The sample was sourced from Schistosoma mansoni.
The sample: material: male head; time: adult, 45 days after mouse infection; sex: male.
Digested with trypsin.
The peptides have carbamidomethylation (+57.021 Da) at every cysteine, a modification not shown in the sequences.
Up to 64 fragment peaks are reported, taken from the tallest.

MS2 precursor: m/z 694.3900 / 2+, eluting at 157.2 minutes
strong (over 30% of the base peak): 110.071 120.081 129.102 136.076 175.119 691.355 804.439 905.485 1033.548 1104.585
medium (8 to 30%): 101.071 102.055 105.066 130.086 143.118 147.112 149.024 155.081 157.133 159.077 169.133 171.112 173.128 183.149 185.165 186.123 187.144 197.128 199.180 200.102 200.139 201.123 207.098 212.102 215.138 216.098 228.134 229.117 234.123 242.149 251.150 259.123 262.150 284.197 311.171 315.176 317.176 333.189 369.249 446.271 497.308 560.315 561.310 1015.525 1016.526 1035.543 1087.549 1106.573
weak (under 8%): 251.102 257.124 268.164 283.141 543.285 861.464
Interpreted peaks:
101.071 → imm Q
143.118 → a2
171.112 → b2
175.119 → y1
242.149 → GIA internal
262.150 → y2
284.197 → b3
315.176 → y3-H2O
333.189 → y3
446.271 → y4
543.285 → y5-NH3
560.315 → y5
691.355 → y6
804.439 → y7
905.485 → y8
1015.525 → y9-H2O
1016.526 → y9-NH3
1033.548 → y9
1087.549 → y10-NH3
1104.585 → y10
Peptide call: LGIAQTLMNLASR, confident, 99%
PTMs: none | Formula: C59H106N18O18S | Intensity explained: 37% | Cleavages seen: 11 of 12 | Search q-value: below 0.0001